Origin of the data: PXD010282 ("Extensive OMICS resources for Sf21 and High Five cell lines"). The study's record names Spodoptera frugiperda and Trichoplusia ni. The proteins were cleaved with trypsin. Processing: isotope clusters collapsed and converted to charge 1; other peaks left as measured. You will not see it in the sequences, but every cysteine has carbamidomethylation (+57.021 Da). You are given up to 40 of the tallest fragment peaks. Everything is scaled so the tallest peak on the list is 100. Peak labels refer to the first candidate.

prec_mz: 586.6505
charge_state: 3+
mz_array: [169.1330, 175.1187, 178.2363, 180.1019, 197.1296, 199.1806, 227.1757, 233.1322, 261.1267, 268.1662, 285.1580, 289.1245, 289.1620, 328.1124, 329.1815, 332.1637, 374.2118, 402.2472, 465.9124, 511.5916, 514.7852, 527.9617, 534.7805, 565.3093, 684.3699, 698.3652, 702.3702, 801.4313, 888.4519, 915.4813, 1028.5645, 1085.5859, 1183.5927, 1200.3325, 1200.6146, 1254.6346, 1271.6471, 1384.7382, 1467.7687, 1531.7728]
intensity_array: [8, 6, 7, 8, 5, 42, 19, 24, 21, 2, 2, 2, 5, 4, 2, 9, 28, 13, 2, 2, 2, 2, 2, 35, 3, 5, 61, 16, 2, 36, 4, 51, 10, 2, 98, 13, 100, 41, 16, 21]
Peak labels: 1271.65 y11, 1200.61 y10, 702.37 y5, 1085.59 y9, 199.18 a2, 1384.74 y12, 915.48 y7, 565.31 y4, 374.21 b3, 233.13 internal IM(+15.99)-CO, 1531.77 y13, 261.13 internal IM(+15.99), 227.18 b2, 801.43 y6, 1467.77 y13-CH4SO, 402.25 y3, 1254.63 y11-NH3, 1183.59 y10-NH3, 332.16 internal M(+15.99)LA, 175.12 y1, 289.16 y2, 1028.56 y8, 514.79 y8++, 285.16 internal GLN, 534.78 y9-NH3++
Match: LIM(+15.99)LAN(+0.98)GLNVHYINR (confidence 99%)
Chemical formula: C78H128N22O22S; Calculated mass: 1756.9294 Da; Mass error: +0.1 ppm; Cleavages seen: 13 of 14